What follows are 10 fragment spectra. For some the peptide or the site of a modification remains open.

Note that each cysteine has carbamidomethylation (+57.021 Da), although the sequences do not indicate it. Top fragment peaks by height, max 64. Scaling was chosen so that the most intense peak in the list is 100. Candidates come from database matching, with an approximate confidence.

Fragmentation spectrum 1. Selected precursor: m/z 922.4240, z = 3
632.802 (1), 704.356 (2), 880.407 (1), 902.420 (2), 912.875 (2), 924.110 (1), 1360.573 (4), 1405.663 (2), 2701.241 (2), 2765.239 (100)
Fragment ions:
* 880.407 = y8-H2O
* 1360.573 = y12
* 1405.663 = b11
* 2765.239 = prec
Top hit: M(ox)DKEETKDWILPSDYDHAEAEAR
Probability: 0.60
Next best: none found
Observed mass: 2764.250 Da

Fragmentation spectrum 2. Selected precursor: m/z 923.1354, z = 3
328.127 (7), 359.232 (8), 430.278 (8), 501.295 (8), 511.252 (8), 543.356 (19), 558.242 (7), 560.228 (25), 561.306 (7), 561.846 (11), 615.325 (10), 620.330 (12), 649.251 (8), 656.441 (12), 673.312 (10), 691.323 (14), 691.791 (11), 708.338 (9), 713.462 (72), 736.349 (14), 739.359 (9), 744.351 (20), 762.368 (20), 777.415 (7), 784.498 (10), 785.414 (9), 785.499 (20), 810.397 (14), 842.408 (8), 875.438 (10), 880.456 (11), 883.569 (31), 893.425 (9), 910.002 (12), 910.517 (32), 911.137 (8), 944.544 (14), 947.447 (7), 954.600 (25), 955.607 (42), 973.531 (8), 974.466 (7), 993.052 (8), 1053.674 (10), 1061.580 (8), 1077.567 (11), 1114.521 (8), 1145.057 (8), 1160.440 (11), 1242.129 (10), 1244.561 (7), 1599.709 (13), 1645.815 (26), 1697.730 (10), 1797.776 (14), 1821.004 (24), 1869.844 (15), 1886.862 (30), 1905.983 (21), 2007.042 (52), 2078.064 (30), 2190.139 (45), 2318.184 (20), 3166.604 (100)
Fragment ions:
* 560.228 = b5-H2O
* 673.312 = b6-H2O
* 691.323 = b6
* 744.351 = b7-H2O
* 762.368 = b7
* 893.425 = y7
* 1077.567 = y9
* 2190.139 = y20
* 2318.184 = b22
Top hit: EGVYELATFLMKPGGPALWGEAFQR
Probability: 0.80
Next best: EGVYELATFQMKPGGPALWGNAFKR (prob. 0.10)
Different peptides fit this precursor.
Observed mass: 2766.384 Da

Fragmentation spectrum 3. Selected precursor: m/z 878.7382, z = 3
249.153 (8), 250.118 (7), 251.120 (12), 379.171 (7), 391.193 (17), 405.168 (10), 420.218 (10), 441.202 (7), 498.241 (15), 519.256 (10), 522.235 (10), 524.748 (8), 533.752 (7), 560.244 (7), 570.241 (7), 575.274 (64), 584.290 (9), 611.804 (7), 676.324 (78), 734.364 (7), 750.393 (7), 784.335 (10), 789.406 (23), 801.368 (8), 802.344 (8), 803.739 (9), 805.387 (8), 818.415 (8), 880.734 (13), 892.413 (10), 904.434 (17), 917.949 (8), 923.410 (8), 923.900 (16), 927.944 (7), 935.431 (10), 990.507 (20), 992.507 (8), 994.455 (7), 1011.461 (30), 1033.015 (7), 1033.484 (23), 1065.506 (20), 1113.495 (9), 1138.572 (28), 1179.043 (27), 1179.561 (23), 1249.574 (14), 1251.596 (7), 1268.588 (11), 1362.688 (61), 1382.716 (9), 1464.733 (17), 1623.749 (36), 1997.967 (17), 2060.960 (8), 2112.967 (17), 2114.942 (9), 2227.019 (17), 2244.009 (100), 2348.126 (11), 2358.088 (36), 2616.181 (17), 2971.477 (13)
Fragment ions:
* 250.118 = a2
* 251.120 = y4-NH3^2
* 391.193 = b3
* 405.168 = y3
* 522.235 = b4
* 575.274 = y5
* 676.324 = y6
* 784.335 = b6
* 789.406 = y7
* 801.368 = b13^2
* 904.434 = y8
* 923.410 = b15^2
* 1011.461 = b8
* 1033.484 = y9
* 1113.495 = y19-H2O^2
* 1179.043 = y20^2
* 1179.561 = b10-NH3
* 1251.596 = y21-H2O^2
* 1623.749 = y14
* 1997.967 = y17
* 2112.967 = y18
* 2227.019 = y19-NH3
* 2244.009 = y19
Top hit: NYIMDFQVGKEFEEDLTGIDDR
Probability: 0.99
Next best: none found
Modified residues: none; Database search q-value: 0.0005; Observed mass: 2633.193 Da

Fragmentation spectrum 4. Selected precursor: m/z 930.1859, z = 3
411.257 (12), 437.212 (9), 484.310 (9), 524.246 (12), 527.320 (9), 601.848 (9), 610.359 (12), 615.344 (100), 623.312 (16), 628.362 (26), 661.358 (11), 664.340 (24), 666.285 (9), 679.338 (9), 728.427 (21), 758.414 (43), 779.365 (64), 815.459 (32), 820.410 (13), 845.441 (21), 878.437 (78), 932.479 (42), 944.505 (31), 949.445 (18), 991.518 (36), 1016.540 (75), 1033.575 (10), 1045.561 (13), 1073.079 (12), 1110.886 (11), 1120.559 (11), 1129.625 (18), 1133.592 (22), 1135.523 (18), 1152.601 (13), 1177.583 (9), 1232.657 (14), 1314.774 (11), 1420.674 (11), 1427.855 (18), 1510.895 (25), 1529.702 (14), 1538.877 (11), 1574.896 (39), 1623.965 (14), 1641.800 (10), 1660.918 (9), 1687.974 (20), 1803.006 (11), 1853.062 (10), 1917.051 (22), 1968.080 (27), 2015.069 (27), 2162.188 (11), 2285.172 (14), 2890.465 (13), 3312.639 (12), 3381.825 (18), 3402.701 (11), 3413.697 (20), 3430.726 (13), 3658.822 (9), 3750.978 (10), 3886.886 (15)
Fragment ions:
* 411.257 = int VPTL
* 524.246 = int PPNNT
* 527.320 = b5
* 610.359 = b6-H2O
* 615.344 = y6
* 623.312 = int PPNNTV
* 628.362 = b6
* 728.427 = y7
* 815.459 = y8
* 944.505 = y9
* 1133.592 = b11-H2O
* 1232.657 = b12-H2O
* 1538.877 = y15
* 1660.918 = b16
Top hit: LTALQTPPNNTVPTLVLAESLPGLNSK
Probability: 0.90
Next best: none found
Modified residues: none; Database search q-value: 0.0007; Observed mass: 2787.536 Da

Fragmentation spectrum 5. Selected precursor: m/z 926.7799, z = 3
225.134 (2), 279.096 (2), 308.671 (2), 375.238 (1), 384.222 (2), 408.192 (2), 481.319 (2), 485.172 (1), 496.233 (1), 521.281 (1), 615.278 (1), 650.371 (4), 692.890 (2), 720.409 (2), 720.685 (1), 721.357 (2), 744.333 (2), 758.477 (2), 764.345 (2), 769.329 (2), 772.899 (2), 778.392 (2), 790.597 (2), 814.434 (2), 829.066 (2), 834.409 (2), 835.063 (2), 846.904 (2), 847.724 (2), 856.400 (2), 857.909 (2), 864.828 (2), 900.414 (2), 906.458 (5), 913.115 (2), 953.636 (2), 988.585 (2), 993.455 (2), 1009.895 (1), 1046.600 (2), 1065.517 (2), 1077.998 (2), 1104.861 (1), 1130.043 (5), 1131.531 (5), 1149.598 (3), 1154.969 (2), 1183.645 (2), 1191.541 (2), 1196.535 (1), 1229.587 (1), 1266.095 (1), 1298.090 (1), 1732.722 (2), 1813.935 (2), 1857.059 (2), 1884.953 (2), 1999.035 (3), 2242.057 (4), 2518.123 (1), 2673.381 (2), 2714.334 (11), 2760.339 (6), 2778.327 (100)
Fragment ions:
* 279.096 = b2
* 375.238 = y6^2
* 764.345 = b6
* 1046.600 = y9
* 1065.517 = y18^2
* 1130.043 = y19^2
* 1183.645 = y10
* 1732.722 = b14
* 2242.057 = b19
* 2778.327 = prec
Top hit: YDKIEDM(ox)AMMTHLHEPAVLYNLK
Probability: 0.30
Next best: YDKIEDMAMM(ox)THLHEPAVLYNLK (prob. 0.30); YDKIEDMAM(ox)MTHLHEPAVLYNLK (prob. 0.25)
The doubt is over which residue is modified.
Observed mass: 2777.318 Da

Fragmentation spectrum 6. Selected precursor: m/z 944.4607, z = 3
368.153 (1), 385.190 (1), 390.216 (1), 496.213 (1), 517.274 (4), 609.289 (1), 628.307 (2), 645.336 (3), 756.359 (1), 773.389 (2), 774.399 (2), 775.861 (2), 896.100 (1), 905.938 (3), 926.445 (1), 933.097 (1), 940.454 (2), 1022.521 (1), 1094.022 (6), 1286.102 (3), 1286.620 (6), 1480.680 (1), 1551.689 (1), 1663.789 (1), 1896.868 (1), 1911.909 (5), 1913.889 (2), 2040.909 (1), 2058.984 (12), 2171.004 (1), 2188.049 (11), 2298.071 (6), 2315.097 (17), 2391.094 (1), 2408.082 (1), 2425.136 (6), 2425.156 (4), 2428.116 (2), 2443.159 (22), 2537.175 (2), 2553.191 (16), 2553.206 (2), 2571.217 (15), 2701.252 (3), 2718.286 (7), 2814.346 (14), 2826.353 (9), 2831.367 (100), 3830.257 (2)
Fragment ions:
* 517.274 = b4
* 628.307 = b5-NH3
* 645.336 = b5
* 756.359 = b6-NH3
* 773.389 = b6
* 775.861 = y13^2
* 905.938 = y15^2
* 1094.022 = y18^2
* 1286.102 = y21^2
* 1663.789 = y14
* 1911.909 = y16
* 2058.984 = y17
* 2298.071 = y19-NH3
* 2315.097 = y19
* 2425.156 = y20-H2O
* 2443.159 = y20
* 2553.206 = b21-NH3
* 2571.217 = y21
* 2701.252 = y22-NH3
* 2718.286 = y22
* 2831.367 = prec
Top hit: LFQQQQFTFIAALEHCRENAHDK
Probability: 0.90
Next best: none found
Modified residues: only the fixed ones; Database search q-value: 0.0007; Observed mass: 2830.360 Da

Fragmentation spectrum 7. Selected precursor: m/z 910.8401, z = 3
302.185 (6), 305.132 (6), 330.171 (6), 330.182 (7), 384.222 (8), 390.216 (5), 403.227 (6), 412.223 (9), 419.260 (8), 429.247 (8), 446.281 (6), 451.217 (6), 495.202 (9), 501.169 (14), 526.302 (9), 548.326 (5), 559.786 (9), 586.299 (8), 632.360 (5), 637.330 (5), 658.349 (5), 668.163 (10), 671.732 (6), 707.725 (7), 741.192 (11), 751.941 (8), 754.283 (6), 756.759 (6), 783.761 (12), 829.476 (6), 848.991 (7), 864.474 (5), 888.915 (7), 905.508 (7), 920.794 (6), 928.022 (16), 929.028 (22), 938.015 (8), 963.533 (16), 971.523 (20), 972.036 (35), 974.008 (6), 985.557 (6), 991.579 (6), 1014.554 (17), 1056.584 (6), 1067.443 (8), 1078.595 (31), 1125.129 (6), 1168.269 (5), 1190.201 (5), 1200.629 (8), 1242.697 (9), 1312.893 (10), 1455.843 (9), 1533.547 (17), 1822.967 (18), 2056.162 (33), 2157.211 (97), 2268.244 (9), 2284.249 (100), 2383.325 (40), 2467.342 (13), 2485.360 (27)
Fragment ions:
* 330.182 = b3-H2O
* 429.247 = b4-H2O
* 658.349 = b6-H2O
* 848.991 = y15^2
* 864.474 = b18-H2O^2
* 928.022 = y17^2
* 938.015 = b19-H2O^2
* 971.523 = y18^2
* 985.557 = y7
* 1078.595 = y20^2
* 1200.629 = y10
* 1242.697 = y23^2
* 1455.843 = y12
* 2284.249 = y21
* 2383.325 = y22
* 2467.342 = y23-NH3
Top hit: FVTVQTISGTGALRVGASFLQRFFK
Probability: 0.90
Next best: none found
Modified residues: none; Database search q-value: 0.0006; Observed mass: 2729.498 Da

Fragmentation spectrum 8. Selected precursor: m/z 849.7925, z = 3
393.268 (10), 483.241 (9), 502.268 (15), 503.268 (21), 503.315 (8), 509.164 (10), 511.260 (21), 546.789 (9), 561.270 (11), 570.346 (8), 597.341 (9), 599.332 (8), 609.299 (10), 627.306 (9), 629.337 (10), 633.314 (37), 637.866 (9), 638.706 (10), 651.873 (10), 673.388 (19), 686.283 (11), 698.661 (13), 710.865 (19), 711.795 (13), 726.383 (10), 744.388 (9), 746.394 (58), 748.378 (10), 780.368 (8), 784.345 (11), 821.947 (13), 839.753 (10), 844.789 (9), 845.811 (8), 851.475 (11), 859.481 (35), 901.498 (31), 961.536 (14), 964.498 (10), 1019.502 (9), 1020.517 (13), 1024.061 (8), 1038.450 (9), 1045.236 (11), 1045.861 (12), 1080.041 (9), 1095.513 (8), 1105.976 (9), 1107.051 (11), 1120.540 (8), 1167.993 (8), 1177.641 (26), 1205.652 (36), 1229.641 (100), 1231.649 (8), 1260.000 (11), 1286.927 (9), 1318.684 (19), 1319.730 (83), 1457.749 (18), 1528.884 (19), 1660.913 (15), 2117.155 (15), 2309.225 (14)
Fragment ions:
* 502.268 = y4
* 511.260 = b9^2
* 597.341 = int PLCLL
* 633.314 = y5
* 746.394 = y6
* 859.481 = y7
* 901.498 = b16^2
* 1019.502 = y8
* 1205.652 = b11
* 1229.641 = y10
* 1528.884 = b14
* 2117.155 = b19
Top hit: LKDALLDHDLALPLCLLMAQQR
Probability: 0.90
Next best: none found
Modified residues: only the fixed ones; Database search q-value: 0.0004; Observed mass: 2546.356 Da

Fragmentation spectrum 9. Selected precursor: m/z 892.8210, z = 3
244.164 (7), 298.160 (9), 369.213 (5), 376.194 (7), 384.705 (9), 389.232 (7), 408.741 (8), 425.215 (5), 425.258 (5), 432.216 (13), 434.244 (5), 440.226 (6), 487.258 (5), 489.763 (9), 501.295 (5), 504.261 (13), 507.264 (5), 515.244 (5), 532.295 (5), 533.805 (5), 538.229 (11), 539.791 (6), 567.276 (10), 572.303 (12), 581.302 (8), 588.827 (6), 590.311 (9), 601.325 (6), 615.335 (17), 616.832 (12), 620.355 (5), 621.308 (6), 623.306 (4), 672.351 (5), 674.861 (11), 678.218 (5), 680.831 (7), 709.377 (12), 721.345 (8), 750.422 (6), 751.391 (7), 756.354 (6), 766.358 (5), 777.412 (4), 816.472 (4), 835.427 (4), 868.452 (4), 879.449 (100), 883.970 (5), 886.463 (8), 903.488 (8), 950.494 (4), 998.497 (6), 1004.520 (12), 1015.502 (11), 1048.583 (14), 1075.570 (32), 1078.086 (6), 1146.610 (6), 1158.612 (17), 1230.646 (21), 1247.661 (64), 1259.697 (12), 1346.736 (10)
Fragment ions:
* 369.213 = int PVTA
* 376.194 = b7^2
* 440.226 = b8^2
* 504.261 = y4
* 567.276 = b5
* 615.335 = b12-H2O^2
* 709.377 = b14^2
* 751.391 = b7
* 879.449 = b8
* 886.463 = y8-NH3
* 903.488 = y8
* 1004.520 = y9
* 1075.570 = b10
* 1078.086 = b22-H2O^2
* 1146.610 = y11
* 1158.612 = b11-H2O
* 1230.646 = b12-NH3
* 1247.661 = b12
* 1259.697 = y12
* 1346.736 = b13
Top hit: MQLHGIAQPVTAVALAATSLQADKEI
Probability: 0.90
Next best: none found
Modified residues: none; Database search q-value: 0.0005; Observed mass: 2675.441 Da

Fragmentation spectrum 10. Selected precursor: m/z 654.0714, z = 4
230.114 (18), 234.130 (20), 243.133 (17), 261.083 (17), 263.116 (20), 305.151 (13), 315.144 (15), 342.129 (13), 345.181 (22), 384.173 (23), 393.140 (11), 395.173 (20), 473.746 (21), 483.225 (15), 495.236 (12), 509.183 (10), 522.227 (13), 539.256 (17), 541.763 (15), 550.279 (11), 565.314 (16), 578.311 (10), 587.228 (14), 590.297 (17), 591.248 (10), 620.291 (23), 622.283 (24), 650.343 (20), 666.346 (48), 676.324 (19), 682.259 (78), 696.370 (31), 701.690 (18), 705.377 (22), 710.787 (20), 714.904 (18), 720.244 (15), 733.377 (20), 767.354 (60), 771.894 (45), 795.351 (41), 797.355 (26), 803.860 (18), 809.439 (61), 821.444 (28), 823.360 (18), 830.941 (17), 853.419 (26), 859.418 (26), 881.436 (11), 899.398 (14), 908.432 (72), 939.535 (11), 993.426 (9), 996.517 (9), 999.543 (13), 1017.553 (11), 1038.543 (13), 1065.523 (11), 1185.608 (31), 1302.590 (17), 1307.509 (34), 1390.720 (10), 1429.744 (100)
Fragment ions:
* 522.227 = b4
* 620.291 = int PQWAH
* 666.346 = y11^2
* 682.259 = b5
* 696.370 = y6
* 733.377 = int PQWAHL
* 767.354 = a6
* 771.894 = y13^2
* 795.351 = b6
* 809.439 = y7
* 853.419 = y14^2
* 908.432 = b7
* 999.543 = y9-H2O
* 1017.553 = y9
* 1185.608 = y10-H2O
Top hit: SRDYCILYNPQWAHLPHDLSK
Probability: 0.90
Next best: none found
Modified residues: only the fixed ones; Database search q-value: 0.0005; Observed mass: 2612.256 Da

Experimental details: The sample was taken from Mus musculus. The digesting enzyme was trypsin. Run on timsTOF Pro. The software merged each recognised isotope cluster into one peak at charge 1.